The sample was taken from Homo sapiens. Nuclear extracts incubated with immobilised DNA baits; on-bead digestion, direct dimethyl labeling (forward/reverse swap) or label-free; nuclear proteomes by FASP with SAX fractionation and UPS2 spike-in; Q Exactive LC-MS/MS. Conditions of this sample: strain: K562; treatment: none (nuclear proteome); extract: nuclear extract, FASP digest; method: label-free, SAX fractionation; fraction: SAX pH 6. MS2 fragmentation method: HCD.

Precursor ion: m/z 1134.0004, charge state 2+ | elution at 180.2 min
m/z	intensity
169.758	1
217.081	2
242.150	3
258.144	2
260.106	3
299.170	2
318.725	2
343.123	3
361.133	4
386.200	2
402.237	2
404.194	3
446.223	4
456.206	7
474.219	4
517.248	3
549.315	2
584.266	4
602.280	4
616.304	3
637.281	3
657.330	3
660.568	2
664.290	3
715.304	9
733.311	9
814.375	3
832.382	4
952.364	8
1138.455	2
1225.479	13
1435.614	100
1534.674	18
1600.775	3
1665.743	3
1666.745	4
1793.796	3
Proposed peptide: SESGIQMVPISWC[Carbamidomethyl]EMQC[Carbamidomethyl]PK [99%]
Modified residues: carbamidomethylation on C13 and carbamidomethylation on C17; Molecular formula: C95H151N25O31S4; Precursor error: -1.2 ppm; Cleavages seen: 10 of 18; Protein: Exosome complex component CSL4 (EXOSC1, Q9Y3B2); Protein's organism: Homo sapiens; Precursor neutral mass: 2265.986 Da; Order not shown by the fragments: S1-E2, S3-G4, P9-I10, C13-Q16, C17-K19
Matched peaks:
* 1435.614 = y11+
* 1534.674 = y12+
* 1225.479 = y9+
* 715.304 = b7-H2O+
* 733.311 = b7+
* 952.364 = y7+
* 456.206 = b5-H2O+
* 474.219 = b5+
* 602.280 = b6+
* 1666.745 = y13+ M+1
* 446.223 = a5+
* 832.382 = b8+
* 361.133 = b4+
* 584.266 = b6-H2O+
* 343.123 = b4-H2O+
* 242.150 = internal-IQ
* 814.375 = b8-H2O+
* 1665.743 = y13+
* 260.106 = internal-QM
* 404.194 = y3+
* 1793.796 = y14+
* 1138.455 = y8+
* 386.200 = internal-SGIQ
* 217.081 = b2+
* 299.170 = internal-GIQ
* 258.144 = internal-SGI